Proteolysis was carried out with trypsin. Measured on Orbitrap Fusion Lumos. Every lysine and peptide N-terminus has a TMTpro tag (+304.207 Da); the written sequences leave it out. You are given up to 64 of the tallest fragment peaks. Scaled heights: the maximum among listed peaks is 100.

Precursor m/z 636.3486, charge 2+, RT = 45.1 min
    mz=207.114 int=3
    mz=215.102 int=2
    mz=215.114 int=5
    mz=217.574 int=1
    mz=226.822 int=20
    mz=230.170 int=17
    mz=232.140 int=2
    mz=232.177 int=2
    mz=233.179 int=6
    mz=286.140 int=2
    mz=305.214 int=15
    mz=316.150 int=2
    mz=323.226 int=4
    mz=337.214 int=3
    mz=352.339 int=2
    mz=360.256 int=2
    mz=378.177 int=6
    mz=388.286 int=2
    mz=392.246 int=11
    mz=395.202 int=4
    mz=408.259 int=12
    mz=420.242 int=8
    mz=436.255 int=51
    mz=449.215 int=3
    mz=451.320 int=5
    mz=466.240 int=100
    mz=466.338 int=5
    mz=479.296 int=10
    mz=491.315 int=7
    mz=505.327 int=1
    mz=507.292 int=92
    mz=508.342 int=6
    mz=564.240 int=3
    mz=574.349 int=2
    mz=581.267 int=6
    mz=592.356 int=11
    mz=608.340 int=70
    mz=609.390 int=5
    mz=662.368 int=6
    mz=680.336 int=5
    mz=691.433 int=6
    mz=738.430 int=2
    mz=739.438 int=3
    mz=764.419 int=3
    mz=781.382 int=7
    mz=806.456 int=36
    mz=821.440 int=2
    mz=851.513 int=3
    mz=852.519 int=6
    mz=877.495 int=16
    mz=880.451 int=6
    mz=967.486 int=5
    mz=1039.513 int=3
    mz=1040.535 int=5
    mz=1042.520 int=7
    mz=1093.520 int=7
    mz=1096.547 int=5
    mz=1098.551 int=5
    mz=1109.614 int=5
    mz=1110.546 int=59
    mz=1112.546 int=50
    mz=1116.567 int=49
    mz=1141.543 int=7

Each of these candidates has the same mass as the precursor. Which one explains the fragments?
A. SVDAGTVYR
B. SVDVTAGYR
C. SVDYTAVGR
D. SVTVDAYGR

D

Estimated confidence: secure
Matched peaks:
466.240	y4
806.456	b5
877.495	b6
305.214	whole tag
392.246	b1
592.356	b3
781.382	y7
491.315	b2
880.451	y8
581.267	y5
691.433	b4
378.177	y3-NH3
215.114	y2-NH3
680.336	y6
395.202	y3
449.215	y4-NH3
564.240	y5-NH3
232.140	y2
574.349	b3-H2O
286.140	VDA internal
316.150	TVD internal